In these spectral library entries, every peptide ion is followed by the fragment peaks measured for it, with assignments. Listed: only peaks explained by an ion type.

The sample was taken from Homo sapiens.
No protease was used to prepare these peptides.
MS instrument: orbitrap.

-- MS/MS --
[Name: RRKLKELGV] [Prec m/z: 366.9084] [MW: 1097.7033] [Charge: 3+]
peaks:
	118.086  33 y1+
	157.097  6 y2-H2O+
	157.109  6 b2++
	175.108  21 y2+
	333.232  10 b5-NH3++
	406.267  53 b6++
	454.296  8 b7-NH3++
	462.808  10 b7++
	482.807  13 b8-NH3++
	682.483  41 b5+
	793.514  38 b6-H2O+
	953.638  100 a8+
	981.631  64 b8+
	1098.710  15 precursor+
Conf.: 98%

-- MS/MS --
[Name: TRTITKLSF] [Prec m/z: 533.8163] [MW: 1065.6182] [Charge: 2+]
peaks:
	120.081  100 imm(F)
	166.086  30 y1+
	235.108  20 y2-H2O+
	253.119  26 y2+
	407.761  16 b7++
	451.277  10 b8++
	472.288  12 b4+
	555.326  8 b5-H2O+
	573.336  23 b5+
	701.431  81 b6+
	786.520  41 a7+
	796.504  58 b7-H2O+
	814.516  9 b7+
Conf.: 99%

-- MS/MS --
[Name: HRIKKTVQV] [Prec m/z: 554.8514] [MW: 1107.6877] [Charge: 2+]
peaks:
	110.071  33 imm(H)
	228.135  58 y2-H2O+
	229.118  38 y2-NH3+
	246.145  15 y2+
	277.141  21 b2-NH3+
	294.168  16 b2+
	373.742  9 b6-H2O++
	423.277  16 b7-H2O++
	487.306  7 b8-H2O++
	535.346  29 b4+
	546.338  17 precursor-NH3++
	663.442  64 b5+
	702.450  15 y6+
	736.494  8 a6+
	746.478  23 b6-H2O+
	764.489  34 b6+
	835.562  100 a7+
	863.558  82 b7+
	974.589  36 b8-NH3+
	991.615  46 b8+
	1108.696  65 precursor+
Conf.: 99%

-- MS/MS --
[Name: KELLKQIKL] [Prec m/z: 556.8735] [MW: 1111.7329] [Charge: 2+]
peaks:
	132.102  100 y1+
	240.135  28 b2-H2O+
	241.119  9 b2-NH3+
	242.187  15 y2-H2O+
	260.197  30 y2+
	371.229  10 b3+
	483.328  22 y4-H2O+
	484.312  22 b4+
	501.341  10 y4+
	629.436  17 y5+
	722.460  18 b6-H2O+
	740.468  13 b6+
	742.517  13 y6+
	853.552  24 b7+
	855.602  17 y7+
	981.646  9 b8+
Conf.: 99%